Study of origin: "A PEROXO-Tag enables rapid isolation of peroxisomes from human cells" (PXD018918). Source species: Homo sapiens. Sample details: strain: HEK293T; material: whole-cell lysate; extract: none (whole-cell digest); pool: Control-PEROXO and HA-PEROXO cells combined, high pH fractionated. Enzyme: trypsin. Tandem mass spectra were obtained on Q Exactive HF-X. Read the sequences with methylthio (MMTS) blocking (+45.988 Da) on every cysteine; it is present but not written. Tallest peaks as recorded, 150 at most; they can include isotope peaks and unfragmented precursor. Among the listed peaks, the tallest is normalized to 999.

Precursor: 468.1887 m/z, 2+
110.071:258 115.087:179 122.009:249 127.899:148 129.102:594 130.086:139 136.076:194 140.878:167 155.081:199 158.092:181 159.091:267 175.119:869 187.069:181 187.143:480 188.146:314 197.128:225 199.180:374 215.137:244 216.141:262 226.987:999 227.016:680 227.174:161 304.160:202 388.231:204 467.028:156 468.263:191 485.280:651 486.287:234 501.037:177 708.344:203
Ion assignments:
158.09 → y1-NH3
175.12 → y1
187.07 → b2
388.23 → y3
485.28 → y4
486.29 → y4 isotope
Peptide candidates: {"EGCDPVNR": "95%"}
Mods: only the fixed ones; Chemical formula: C35H58N12O14S2; Matched intensity: 25%; Backbone bonds with an ion: 4 of 7; Protein match: Prolyl endopeptidase (PREP, P48147); Residues: 253-260; Measured neutral mass: 934.363 Da; Residues the ladder does not order: E1-G2, C3-D4, V6-N7